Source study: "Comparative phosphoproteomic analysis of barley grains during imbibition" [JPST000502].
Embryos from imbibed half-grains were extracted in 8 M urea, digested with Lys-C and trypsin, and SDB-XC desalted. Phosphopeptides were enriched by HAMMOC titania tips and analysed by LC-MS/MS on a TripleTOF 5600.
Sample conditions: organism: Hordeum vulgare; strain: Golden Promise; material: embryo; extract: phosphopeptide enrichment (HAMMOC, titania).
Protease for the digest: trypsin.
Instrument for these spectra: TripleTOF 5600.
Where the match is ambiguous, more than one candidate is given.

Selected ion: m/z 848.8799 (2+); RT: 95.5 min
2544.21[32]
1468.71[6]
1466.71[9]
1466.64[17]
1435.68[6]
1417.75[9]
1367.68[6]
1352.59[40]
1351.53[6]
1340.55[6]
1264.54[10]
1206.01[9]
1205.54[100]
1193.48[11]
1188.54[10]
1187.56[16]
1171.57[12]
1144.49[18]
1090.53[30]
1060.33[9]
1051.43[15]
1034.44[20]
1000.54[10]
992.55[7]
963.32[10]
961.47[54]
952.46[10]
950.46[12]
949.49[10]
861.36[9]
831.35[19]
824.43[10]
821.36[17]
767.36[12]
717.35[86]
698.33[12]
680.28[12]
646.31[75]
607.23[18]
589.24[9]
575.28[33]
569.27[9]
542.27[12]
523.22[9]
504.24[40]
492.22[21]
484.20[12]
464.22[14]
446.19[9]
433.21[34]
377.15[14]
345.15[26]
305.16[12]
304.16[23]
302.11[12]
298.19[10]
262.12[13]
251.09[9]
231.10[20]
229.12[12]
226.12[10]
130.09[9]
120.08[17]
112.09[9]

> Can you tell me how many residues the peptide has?
Length: 15 residues.

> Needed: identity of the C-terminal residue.
That is arginine (R).

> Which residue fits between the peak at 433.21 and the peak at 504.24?
The observed gap, 71.03, agrees with the residue mass of alanine (A), 71.04.

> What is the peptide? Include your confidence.
TENFDELMAAAAEER, probability 99%

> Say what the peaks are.
immonium R-NH3: 112.09
immonium F: 120.08
b2: 231.10
int NF: 262.12
y2: 304.16
y3: 433.21
b4: 492.22
y4: 504.24
y5: 575.28
b5: 607.23
y6: 646.31
y7: 717.35
b7-H2O: 831.35
y9: 961.47
b9: 1051.43
y10: 1090.53
y11-NH3: 1188.54
y11: 1205.54
b12: 1264.54
y12: 1352.59
y13: 1466.64

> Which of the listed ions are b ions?
b2, b4, b5, b9 and b12.

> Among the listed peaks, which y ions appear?
y2, y3, y4, y5, y6, y7, y9, y10, y11, y12 and y13.

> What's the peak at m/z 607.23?
The ion b5 accounts for m/z 607.23: the first 5 residues (TENFD), charge 1+.

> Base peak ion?
The peak at m/z 1205.54 belongs to y11, i.e. the last 11 residues (DELMAAAAEER), charge 1+.